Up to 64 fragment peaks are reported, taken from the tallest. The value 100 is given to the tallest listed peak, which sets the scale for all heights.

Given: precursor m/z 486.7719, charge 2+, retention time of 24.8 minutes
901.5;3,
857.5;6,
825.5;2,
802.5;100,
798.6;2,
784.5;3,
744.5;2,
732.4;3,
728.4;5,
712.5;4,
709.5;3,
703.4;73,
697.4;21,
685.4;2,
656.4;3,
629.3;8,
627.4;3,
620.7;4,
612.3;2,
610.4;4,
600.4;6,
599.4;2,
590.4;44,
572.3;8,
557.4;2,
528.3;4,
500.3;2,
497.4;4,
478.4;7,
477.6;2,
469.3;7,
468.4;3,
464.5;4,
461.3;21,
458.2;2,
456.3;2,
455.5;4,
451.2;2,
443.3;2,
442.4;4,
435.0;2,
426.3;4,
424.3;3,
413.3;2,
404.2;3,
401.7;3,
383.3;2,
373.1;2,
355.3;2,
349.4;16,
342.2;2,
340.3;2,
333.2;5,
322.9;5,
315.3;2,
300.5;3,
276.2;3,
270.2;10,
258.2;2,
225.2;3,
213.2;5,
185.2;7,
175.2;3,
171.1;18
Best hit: AVVLEGAGEK (confidence 0.99)
Modified residues: none | Formula: C42H73N11O15 | Calculated monoisotopic mass: 971.5288 Da | Share of listed intensity explained: 66% | Bond coverage: 8 of 9 | Measured neutral mass: 971.529 Da
Peak identities: 171.1: b2, 258.2: y2-H2O, 270.2: b3, 276.2: y2, 315.3: y3-H2O, 333.2: y3, 355.3: a4, 383.3: b4, 404.2: y4, 461.3: y5, 572.3: y6-H2O, 590.4: y6, 685.4: y7-H2O, 697.4: b8, 703.4: y7, 784.5: y8-H2O, 802.5: y8, 901.5: y9

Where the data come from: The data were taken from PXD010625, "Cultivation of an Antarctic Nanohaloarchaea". Conditions of this sample: run type: fraction series; organism: Candidatus Nanohaloarchaeum antarcticus with Halorubrum lacusprofundi (enrichment co-culture); material: cells (whole cell protein extract); extract: SDS-PAGE gel slice, in-gel trypsin digest; fraction: gel slice below 52 kDa. Protease: trypsin. Acquisition was done on Orbitrap Fusion Lumos. Fragments were measured at unit resolution, so match them within 0.5 m/z.